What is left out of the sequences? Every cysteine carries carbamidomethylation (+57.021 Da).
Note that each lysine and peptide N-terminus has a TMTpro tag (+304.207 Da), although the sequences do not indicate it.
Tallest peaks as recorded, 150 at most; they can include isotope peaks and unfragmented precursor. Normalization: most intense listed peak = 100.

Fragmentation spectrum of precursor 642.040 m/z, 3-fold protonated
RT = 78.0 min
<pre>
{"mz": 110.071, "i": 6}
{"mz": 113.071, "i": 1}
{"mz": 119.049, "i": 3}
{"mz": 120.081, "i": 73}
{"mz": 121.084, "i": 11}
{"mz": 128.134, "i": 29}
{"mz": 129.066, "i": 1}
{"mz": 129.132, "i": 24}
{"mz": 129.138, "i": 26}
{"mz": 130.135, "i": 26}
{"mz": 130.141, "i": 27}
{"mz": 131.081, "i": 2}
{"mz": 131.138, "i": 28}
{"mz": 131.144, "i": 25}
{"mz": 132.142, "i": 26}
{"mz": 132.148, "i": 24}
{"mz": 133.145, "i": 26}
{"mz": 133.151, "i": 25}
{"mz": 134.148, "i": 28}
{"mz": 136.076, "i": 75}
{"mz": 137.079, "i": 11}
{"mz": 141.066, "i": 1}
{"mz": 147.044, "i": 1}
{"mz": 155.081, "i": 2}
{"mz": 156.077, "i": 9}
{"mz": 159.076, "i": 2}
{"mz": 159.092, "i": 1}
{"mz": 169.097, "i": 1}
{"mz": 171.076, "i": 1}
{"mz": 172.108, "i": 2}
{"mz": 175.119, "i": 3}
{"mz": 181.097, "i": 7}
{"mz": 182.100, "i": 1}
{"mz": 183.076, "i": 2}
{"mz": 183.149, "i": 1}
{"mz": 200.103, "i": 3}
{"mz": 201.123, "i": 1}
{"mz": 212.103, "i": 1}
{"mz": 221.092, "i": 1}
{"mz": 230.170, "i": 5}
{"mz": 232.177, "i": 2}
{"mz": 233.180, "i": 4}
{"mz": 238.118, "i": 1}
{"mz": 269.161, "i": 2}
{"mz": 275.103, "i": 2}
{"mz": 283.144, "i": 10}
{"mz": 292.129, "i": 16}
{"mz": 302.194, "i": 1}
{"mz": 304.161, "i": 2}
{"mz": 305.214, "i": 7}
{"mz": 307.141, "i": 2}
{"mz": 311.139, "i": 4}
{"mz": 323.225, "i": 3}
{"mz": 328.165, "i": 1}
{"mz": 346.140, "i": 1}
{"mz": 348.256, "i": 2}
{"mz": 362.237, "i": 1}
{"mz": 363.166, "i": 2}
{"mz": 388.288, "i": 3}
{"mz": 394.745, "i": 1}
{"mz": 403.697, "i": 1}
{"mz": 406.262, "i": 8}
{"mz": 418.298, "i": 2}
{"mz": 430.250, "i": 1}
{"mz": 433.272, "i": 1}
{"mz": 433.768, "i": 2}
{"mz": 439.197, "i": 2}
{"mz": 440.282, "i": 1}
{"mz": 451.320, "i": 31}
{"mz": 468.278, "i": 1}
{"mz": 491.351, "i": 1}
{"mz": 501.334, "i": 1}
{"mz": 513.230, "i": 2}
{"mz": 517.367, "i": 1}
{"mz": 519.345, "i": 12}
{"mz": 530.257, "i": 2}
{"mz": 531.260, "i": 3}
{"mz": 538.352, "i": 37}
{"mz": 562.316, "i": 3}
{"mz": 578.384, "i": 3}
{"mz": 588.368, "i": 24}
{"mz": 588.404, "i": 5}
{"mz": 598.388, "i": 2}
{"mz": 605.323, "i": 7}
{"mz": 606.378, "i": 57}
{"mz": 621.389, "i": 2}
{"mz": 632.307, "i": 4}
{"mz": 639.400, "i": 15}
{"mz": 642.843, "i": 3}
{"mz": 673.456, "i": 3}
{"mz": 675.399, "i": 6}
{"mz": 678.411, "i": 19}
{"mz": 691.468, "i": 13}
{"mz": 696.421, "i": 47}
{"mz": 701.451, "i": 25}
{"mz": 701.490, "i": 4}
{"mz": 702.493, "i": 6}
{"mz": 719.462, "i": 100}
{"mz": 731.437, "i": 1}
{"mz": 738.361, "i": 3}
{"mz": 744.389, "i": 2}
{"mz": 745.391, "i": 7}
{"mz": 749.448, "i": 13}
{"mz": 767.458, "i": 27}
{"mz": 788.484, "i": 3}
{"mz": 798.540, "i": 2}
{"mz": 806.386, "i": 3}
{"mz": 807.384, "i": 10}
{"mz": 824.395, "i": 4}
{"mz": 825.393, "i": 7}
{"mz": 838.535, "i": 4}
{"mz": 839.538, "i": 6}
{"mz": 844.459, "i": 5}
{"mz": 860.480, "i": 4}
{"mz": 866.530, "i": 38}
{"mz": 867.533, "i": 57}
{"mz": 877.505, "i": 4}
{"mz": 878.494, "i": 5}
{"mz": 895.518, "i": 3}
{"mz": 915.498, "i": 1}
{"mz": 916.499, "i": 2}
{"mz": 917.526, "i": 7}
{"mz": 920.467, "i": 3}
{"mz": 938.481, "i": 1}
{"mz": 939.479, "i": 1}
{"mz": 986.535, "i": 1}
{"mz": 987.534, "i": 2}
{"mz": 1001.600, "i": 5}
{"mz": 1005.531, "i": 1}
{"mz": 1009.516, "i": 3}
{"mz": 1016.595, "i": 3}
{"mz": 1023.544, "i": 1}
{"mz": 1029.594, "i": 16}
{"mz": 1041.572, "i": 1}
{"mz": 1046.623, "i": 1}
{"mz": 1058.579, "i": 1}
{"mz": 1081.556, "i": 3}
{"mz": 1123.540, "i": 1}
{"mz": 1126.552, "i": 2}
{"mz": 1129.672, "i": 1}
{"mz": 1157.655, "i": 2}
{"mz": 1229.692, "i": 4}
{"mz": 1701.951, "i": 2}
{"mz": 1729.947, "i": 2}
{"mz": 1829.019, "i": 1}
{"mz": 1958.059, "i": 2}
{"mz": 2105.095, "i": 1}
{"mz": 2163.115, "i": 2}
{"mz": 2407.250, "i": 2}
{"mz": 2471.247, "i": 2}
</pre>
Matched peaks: imm. F 120.08; imm. F iso1 121.08; reporter 128.13; internal AG 129.07; reporter 129.13; reporter 129.14; reporter 130.14; reporter 130.14; internal GT-CO 131.08; reporter 131.14; reporter 131.14; reporter 132.14; reporter 132.15; reporter 133.15; reporter 133.15; reporter 134.15; imm. Y 136.08; imm. Y iso1 137.08; internal GT-H2O 141.07; internal GT 159.08; internal QA-CO 172.11; internal QA 200.10; internal LS 201.12; internal FY-CO 283.14; internal YQ 292.13; whole tag 305.21; internal FY 311.14; internal YQA 363.17; b1 406.26; internal FYQ 439.20; y1 451.32; a2 491.35; b2-H2O 501.33; b2 519.35; y2 538.35; a3 578.38; b3-H2O 588.37; b3 606.38; y3-H2O 621.39; y3 639.40; y4-H2O 678.41; a4 691.47; y4 696.42; b4-H2O 701.45; b4 719.46; y5-H2O 749.45; y5 767.46; a5 838.54; b5 866.53; y6-H2O 877.51; y6-NH3 878.49; y6 895.52; a6 1001.60; b6 1029.59; y7 1058.58; b7 1157.66
Candidate peptides:
1. TLSIFYQAGTSK	99%
Modifications: only the fixed ones
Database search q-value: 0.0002
Source protein: Neurofibromin (Nf1, P97526)

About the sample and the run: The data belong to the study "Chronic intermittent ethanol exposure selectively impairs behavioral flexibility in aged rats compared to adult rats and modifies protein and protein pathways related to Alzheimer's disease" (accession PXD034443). This one is from Rattus norvegicus. Proteolysis: trypsin. Measurements were performed with Q Exactive HF as the instrument.